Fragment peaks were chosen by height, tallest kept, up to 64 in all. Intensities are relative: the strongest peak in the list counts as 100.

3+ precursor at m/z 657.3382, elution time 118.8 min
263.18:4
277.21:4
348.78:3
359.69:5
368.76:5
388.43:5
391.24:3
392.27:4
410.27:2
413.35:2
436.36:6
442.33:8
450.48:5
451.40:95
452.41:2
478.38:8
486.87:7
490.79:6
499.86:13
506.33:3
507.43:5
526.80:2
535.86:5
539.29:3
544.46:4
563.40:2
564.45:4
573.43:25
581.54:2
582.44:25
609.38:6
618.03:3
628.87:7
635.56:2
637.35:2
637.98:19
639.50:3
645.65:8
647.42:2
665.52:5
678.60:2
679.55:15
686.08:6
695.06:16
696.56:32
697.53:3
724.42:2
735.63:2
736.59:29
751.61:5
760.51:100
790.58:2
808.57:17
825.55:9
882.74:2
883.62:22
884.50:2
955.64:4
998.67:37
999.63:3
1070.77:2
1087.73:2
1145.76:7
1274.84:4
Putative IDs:
1. (+304.21)-MAGTAFDFENMK(+304.21) (firm, 99%)
Mass error: -0.3 ppm
Backbone bonds with an ion: 10 of 11
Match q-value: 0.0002
Source protein: Rab GDP dissociation inhibitor alpha (GDI1, P31150)
Species: Homo sapiens
Precursor neutral mass: 1968.993 Da
Order taken from the database: G3-T4
Peak annotations: {"451.40": "y1", "582.44": "y2", "696.56": "y3", "825.55": "y4", "486.87": "y5 2+", "1087.73": "y6", "544.46": "y6 2+", "618.03": "y7 2+", "436.36": "b1", "507.43": "b2", "665.52": "b4", "736.59": "b5", "883.62": "b6", "442.33": "b6 2+", "998.67": "b7", "499.86": "b7 2+", "1145.76": "b8", "573.43": "b8 2+", "1274.84": "b9", "637.98": "b9 2+", "760.51": "b11 2+", "679.55": "y3-NH3", "808.57": "y4-NH3", "955.64": "y5-NH3", "686.08": "b10-H2O 2+", "751.61": "b11-H2O 2+", "695.06": "b10 2+ or y9-H2O 2+", "452.41": "y1 iso1", "697.53": "y3 iso1", "884.50": "b6 iso1", "999.63": "b7 iso1"}

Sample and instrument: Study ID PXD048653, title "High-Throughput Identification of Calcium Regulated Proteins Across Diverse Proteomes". The sample was obtained from Homo sapiens. The sample: strain: HEK293T; material: cell lysate, soluble fraction after heating; treatment: thermal gradient 42-62 °C (PISA). The peptides come from proteins digested with trypsin. Spectra from Orbitrap Eclipse, fragmentation method CID. Fragment m/z values are accurate only to about 0.5.